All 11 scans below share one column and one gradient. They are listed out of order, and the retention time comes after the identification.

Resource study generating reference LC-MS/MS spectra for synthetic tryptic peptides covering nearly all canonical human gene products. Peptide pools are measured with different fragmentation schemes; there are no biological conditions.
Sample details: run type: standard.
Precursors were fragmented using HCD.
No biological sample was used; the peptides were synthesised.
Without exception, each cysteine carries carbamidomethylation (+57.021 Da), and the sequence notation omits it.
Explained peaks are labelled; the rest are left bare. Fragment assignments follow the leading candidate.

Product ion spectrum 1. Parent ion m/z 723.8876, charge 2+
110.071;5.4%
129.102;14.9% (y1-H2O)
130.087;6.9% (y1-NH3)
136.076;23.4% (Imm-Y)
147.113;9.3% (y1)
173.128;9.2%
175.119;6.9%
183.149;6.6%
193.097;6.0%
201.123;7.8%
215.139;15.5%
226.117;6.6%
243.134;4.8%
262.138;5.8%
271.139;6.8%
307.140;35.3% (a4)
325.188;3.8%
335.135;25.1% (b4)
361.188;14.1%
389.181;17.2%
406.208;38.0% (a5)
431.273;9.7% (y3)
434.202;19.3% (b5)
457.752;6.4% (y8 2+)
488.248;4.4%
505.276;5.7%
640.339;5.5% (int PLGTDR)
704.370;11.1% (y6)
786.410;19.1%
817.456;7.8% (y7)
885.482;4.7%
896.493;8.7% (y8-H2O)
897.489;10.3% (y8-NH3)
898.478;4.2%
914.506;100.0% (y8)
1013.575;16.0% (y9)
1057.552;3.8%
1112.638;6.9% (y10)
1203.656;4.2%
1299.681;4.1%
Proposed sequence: GGGYVVPLGTDRQK
Estimated confidence: very high
Elution time: 27.7 minutes

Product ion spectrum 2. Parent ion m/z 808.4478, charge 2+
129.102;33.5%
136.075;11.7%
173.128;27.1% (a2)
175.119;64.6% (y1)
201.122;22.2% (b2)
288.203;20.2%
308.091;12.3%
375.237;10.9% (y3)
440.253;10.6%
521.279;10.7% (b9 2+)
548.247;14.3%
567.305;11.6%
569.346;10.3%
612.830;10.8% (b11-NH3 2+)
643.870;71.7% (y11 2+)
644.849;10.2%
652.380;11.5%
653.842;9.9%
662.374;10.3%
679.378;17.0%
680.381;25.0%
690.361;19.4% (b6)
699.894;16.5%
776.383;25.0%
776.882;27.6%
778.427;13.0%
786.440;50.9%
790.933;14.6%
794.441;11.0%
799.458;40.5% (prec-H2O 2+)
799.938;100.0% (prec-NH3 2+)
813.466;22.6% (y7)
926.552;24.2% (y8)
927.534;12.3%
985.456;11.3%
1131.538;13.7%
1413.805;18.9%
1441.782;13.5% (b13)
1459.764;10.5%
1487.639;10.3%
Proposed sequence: SLEGFRLHTVTTVR
Estimated confidence: very high
Elution time: 31.8 minutes

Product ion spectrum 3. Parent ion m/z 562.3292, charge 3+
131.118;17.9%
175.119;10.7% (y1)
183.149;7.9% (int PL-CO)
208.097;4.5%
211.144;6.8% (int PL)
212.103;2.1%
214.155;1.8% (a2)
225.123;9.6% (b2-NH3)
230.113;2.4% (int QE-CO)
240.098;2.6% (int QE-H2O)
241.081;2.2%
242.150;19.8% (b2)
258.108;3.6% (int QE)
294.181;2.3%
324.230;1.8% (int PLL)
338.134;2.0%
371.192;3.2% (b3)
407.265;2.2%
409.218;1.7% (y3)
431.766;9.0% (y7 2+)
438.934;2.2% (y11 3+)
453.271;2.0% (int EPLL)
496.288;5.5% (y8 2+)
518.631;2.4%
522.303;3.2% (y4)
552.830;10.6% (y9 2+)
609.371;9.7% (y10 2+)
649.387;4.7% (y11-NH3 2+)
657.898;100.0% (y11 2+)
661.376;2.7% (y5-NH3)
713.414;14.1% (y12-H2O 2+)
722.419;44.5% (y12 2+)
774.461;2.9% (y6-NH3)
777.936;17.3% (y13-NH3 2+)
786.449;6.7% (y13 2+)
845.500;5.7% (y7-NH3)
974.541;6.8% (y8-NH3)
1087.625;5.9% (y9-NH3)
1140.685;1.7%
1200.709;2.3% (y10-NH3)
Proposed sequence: LQEPLLEALRLYAR
Estimated confidence: very high
Elution time: 52.7 minutes

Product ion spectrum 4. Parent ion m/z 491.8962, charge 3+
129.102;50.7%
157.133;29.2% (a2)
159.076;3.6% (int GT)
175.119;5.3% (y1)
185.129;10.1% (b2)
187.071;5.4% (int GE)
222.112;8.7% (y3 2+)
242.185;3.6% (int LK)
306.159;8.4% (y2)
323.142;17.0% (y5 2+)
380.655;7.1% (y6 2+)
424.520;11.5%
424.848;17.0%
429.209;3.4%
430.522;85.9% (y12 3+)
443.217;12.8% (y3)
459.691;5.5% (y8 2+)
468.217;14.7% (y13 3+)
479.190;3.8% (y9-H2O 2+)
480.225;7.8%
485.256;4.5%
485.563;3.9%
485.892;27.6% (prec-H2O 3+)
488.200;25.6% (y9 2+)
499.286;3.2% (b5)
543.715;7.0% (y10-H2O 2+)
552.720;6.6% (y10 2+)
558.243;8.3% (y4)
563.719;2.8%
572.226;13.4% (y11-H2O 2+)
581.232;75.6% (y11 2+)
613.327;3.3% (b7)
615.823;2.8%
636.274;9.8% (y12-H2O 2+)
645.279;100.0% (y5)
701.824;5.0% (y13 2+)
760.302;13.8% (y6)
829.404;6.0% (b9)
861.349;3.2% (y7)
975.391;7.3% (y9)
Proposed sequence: ALKGEGGTDSDHMR
Estimated confidence: very high
Elution time: 11.9 minutes

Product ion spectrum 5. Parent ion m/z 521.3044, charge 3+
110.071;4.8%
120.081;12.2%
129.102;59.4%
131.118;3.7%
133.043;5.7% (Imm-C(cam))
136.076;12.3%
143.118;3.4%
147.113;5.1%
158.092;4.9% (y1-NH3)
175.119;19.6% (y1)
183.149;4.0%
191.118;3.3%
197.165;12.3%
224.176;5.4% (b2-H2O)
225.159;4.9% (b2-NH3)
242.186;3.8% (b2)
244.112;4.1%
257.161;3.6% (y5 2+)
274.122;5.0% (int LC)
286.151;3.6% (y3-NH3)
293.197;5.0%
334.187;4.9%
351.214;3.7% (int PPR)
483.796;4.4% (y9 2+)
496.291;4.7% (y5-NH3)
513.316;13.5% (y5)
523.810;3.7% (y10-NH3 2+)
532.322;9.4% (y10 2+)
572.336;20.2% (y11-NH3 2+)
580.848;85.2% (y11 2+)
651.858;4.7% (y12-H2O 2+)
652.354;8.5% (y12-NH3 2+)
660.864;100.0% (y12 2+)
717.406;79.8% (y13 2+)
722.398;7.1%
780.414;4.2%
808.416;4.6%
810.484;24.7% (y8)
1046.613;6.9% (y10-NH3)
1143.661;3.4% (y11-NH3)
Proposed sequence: KLCPPRPTVPLGAR
Estimated confidence: very high
Elution time: 27.5 minutes

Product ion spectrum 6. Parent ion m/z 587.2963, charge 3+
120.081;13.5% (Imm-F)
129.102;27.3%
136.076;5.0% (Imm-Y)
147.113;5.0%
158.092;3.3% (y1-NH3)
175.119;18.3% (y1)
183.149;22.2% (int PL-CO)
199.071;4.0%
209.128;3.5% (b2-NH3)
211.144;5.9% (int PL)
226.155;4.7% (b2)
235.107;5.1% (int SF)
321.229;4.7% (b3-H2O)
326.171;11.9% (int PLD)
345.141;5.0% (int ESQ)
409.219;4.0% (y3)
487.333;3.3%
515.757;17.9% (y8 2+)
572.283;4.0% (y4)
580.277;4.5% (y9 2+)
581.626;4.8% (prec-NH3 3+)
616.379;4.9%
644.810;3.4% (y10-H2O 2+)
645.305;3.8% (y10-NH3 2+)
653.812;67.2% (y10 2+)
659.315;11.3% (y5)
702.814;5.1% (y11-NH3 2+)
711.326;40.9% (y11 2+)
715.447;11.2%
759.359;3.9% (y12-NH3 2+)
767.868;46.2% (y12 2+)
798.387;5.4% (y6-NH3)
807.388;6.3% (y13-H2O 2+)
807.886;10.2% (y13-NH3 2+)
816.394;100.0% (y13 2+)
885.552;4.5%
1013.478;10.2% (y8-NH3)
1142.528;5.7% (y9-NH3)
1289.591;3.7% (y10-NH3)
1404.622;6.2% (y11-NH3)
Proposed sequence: KPLDFESQRSYSFR
Estimated confidence: very high
Elution time: 30.0 minutes

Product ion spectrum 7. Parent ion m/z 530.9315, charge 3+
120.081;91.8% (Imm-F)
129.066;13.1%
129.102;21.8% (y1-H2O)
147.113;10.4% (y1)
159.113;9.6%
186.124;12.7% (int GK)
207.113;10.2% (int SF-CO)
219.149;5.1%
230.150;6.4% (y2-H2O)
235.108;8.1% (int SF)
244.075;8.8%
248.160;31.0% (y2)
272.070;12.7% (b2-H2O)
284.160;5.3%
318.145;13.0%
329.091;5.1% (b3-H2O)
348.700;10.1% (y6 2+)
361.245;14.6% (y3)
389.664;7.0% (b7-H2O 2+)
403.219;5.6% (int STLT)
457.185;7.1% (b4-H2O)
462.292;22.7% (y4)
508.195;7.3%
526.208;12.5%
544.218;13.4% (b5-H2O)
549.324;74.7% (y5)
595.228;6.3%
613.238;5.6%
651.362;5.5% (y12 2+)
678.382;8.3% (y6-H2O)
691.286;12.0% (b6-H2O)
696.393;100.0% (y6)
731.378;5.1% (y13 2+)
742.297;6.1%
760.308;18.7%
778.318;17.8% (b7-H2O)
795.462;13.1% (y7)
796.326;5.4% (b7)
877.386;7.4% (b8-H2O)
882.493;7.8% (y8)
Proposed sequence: ECGKSFSVFSTLTK
Estimated confidence: very high
Elution time: 39.0 minutes

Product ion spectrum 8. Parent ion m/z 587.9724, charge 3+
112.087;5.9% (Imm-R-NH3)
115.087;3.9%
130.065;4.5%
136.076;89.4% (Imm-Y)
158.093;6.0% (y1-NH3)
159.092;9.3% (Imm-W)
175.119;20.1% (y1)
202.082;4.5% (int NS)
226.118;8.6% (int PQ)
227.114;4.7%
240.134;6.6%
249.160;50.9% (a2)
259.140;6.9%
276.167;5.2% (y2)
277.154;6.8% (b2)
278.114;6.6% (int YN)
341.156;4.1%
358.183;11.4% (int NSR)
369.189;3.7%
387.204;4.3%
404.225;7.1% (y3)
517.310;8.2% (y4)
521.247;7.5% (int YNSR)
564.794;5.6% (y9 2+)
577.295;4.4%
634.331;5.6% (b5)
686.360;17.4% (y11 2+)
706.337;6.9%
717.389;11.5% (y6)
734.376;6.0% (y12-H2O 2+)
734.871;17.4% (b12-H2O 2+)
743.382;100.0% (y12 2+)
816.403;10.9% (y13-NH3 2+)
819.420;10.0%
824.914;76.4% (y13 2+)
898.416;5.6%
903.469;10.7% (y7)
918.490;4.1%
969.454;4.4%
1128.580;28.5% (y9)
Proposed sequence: IYNSRPQWEALQTR
Estimated confidence: very high
Elution time: 30.3 minutes

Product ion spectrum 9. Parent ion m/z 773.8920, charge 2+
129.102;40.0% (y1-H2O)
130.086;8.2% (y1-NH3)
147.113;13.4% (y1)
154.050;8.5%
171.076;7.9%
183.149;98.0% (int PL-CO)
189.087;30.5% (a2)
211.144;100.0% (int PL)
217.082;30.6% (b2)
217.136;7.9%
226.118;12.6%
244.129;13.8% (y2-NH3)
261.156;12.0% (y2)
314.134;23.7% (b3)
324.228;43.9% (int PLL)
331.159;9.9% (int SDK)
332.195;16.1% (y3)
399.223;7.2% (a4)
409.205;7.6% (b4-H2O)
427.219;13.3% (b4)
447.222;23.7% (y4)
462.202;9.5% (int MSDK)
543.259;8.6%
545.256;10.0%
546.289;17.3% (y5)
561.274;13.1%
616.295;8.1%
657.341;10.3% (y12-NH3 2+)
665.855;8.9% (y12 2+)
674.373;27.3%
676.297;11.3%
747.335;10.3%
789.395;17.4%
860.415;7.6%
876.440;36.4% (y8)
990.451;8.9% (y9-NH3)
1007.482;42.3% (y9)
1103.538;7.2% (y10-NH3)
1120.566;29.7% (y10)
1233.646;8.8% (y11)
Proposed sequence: SEPLLMSDKVDANK
Estimated confidence: very high
Elution time: 29.1 minutes

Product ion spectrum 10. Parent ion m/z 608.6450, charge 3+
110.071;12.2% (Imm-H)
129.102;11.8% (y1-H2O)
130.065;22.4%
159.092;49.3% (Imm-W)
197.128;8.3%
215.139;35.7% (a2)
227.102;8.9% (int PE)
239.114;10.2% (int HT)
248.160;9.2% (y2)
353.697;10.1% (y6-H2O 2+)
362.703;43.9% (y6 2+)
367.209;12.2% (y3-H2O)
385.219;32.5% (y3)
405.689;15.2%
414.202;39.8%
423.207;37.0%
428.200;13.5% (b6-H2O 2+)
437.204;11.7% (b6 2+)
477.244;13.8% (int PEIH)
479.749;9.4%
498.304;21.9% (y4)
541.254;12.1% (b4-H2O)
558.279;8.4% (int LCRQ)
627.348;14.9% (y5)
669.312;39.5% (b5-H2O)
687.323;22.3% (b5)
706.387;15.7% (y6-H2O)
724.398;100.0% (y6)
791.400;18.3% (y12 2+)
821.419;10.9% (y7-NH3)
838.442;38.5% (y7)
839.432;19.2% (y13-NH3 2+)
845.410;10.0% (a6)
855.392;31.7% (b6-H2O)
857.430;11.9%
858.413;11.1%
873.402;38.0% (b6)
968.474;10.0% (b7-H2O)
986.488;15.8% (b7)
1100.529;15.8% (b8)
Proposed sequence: ELCRQWLNPEIHTK
Estimated confidence: very high
Elution time: 31.2 minutes

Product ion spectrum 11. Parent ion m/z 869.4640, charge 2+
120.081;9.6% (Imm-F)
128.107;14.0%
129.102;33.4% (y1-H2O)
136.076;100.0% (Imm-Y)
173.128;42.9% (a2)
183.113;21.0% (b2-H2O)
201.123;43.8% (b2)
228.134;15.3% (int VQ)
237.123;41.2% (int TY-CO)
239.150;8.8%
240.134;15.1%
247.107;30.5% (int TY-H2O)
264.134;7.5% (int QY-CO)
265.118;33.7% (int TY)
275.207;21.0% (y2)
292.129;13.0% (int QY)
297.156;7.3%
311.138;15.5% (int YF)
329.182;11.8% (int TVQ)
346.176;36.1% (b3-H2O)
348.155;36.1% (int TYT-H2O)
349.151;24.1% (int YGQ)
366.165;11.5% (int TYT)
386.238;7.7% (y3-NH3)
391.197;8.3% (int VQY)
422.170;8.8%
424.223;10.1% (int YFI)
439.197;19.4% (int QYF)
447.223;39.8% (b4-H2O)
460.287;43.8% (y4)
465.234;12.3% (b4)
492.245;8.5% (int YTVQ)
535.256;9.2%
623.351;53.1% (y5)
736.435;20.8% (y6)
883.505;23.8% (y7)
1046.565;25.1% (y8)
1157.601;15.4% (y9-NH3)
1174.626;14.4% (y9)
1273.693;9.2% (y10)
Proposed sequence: VTYTVQYFIYGQKK
Estimated confidence: very high
Elution time: 39.9 minutes